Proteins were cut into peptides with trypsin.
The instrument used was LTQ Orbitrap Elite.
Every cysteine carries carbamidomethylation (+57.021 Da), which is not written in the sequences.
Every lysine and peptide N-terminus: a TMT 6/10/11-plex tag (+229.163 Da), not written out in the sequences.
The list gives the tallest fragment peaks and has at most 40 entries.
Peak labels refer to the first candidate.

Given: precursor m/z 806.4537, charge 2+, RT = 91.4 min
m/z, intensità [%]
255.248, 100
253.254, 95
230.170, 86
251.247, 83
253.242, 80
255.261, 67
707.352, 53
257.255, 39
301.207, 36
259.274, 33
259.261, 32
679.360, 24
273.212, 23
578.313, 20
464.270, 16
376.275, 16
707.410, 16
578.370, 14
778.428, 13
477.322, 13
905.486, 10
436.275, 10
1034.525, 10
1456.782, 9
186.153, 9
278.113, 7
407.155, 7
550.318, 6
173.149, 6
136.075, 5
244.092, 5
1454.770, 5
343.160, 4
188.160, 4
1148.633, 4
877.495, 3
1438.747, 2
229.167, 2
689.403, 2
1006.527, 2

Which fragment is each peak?
376.275,y1+ +K
477.322,y2+ +T
578.370,y3+ +T
707.410,y4+ +E
1148.633,y8+
301.207,b1+ +A
464.270,b2+ +Y
578.313,b3+ +N
707.352,b4+ +E
905.486,b6+ +VV
1034.525,b7+ +E
689.403,y4-H2O+
273.212,a1+
436.275,a2+
550.318,a3+
679.360,a4+
877.495,a6+
343.160,internal-NEV
407.155,internal-YNE
136.075,imm Y
230.170,tag ion

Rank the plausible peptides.
AYNEVVETTK (0.99)

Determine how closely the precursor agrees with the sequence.
Against the calculated m/z of 806.4533, the error is +0.4 ppm.

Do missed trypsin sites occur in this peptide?
None.